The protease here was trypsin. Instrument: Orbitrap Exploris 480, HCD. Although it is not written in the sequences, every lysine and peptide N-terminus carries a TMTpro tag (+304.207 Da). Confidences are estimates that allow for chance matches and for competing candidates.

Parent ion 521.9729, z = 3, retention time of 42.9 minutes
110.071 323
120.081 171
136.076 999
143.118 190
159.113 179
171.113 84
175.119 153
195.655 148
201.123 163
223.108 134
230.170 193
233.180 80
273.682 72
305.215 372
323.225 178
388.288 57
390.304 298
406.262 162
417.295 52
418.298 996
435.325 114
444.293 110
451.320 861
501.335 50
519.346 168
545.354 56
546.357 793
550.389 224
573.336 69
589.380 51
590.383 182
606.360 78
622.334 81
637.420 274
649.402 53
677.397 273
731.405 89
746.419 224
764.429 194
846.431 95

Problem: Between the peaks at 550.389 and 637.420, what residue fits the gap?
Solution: Delta = 87.031; match: serine (S) (residue mass 87.032).

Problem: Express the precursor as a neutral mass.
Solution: The m/z less the proton mass (1.00728), all multiplied by 3, is 1562.897 Da.

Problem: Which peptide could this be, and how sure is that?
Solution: IQMSYSVK
Reliability: very high
Lower-ranked matches: n/a

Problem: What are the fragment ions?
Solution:
136.076  Imm-Y
305.215  intact tag
390.304  a1
418.298  b1
451.320  y1
546.357  b2
550.389  y2
637.420  y3
649.402  a3
677.397  b3
746.419  b4-H2O
764.429  b4

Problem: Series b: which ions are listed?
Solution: b1, b2, b3 and b4.